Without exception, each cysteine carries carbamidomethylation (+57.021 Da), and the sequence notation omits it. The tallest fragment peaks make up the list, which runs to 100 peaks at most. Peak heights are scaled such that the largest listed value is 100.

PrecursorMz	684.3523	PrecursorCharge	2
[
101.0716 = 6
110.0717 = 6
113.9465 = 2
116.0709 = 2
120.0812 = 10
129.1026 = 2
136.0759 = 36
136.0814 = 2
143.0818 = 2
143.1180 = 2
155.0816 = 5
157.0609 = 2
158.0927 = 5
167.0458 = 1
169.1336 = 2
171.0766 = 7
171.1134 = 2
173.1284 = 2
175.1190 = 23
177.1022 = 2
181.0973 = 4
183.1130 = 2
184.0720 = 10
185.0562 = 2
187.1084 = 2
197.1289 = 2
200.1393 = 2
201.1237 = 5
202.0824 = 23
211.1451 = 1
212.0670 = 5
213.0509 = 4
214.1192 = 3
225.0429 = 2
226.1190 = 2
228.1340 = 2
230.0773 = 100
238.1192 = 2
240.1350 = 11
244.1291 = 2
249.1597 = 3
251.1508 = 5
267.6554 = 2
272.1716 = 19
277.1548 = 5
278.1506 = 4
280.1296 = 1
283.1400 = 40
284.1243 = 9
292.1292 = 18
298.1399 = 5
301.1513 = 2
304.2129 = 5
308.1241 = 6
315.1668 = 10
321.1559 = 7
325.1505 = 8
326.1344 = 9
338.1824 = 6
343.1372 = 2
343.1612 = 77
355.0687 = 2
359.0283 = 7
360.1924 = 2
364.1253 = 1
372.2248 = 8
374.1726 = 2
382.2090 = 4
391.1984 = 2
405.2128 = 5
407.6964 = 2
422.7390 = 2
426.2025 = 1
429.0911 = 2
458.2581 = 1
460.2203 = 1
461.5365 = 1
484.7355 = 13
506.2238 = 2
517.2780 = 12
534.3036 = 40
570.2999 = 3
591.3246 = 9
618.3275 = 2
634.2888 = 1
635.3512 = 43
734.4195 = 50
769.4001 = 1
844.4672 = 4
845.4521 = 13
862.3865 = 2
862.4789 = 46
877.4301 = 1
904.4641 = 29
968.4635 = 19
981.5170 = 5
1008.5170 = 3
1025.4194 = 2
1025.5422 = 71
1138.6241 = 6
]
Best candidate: NDIYQVTPVYR (confident, 99%)
Intensity explained: 68%
Bond coverage: 8 of 10
From protein: Tubulointerstitial nephritis antigen-like (TINAGL1, Q9GZM7)
Location: 335-345
Organism: Homo sapiens
Termini: one end was not made by the enzyme
Order not fixed by the main ion series: N1-D2, P8-V9
Peak labels: 101.07 [immonium Q] | 136.08 [immonium Y] | 158.09 [y1-NH3] | 169.13 [PV-CO internal] | 173.13 [VT-CO internal] | 175.12 [y1] | 183.11 [VT-H2O internal] | 197.13 [PV internal] | 200.14 [QV-CO internal] | 201.12 [VT internal] | 202.08 [a2] | 212.07 [b2-H2O] | 213.05 [b2-NH3] | 228.13 [QV internal] | 230.08 [b2] | 249.16 [IY-CO internal] | 277.15 [IY internal] | 292.13 [YQ internal] | 315.17 [a3] | 321.16 [y2-NH3] | 325.15 [b3-H2O] | 326.13 [b3-NH3] | 338.18 [y2] | 343.16 [b3] | 360.19 [PVY internal] | 391.20 [YQV internal] | 405.21 [IYQ internal] | 422.74 [y7-H2O++] | 506.22 [b4] | 517.28 [y4-NH3] | 534.30 [y4] | 618.33 [y5-NH3] | 634.29 [b5] | 635.35 [y5] | 734.42 [y6] | 844.47 [y7-H2O] | 845.45 [y7-NH3] | 862.48 [y7] | 1008.52 [y8-NH3] | 1025.54 [y8] | 1138.62 [y9]

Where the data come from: Sample species: Homo sapiens. Experimental condition: material: brain microvessels; extract: tryptic peptides (FASP). The peptides result from digestion with trypsin. Data were collected with HCD fragmentation on Q Exactive HF.